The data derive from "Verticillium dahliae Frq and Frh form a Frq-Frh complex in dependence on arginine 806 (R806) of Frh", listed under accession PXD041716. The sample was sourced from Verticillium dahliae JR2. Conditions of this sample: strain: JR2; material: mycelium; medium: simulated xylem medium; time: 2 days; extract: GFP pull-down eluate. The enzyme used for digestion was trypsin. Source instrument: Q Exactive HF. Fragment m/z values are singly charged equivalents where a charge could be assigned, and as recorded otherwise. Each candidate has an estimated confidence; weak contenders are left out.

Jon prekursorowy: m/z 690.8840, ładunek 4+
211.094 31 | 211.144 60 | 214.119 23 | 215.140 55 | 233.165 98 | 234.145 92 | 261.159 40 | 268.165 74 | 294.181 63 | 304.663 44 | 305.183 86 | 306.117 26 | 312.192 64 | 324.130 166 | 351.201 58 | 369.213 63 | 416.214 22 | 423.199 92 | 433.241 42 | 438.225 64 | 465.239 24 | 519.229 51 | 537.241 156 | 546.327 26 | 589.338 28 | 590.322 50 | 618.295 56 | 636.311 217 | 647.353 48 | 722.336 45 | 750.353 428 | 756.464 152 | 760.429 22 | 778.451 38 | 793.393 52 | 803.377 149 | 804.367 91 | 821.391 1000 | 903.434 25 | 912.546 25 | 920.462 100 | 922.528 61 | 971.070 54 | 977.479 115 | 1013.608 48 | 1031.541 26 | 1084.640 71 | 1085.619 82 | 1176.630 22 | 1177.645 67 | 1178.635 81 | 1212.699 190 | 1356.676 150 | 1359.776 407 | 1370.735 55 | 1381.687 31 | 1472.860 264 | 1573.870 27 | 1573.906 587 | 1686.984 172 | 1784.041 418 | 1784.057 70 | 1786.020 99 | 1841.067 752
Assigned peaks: 234.145: y2 +SK; 305.183: y3 +A; 433.241: y4 +Q; 546.327: y5 +L; 756.464: y7 +PL; 1013.608: y9 +TR; 1084.640: y10 +A; 1212.699: y11 +Q; 1359.776: y12 +F; 1472.860: y13 +L; 1573.906: y14 +T; 1686.984: y15 +L; 1784.041: y16 +P; 1841.067: y17 +G; 324.130: b2 +(cam)-EH; 423.199: b3 +V; 537.241: b4 +N; 636.311: b5 +V; 750.353: b6 +N; 821.391: b7 +A; 920.462: b8 +V; 977.479: b9 +G; 416.214: y4-17; 778.451: y14-18^2+; 306.117: b2-18; 519.229: b4-18; 618.295: b5-18; 803.377: b7-18; 804.367: b7-17; 903.434: b8-17; 793.393: a7; 211.144: int PL; 214.119: int VN; 215.140: int LT; 233.165: int LF-28; 261.159: int LF; 268.165: int GPL; 294.181: int PLT-18; 312.192: int PLT; 369.213: int GPLT
Possible identities:
- (cam)-EHVNVNAVGPLTLFQATRPLLQASK (0.70)
- EH(cam)VNVNAVGPLTLFQATRPLLQASK (0.05)
Observed mass: 2759.507 Da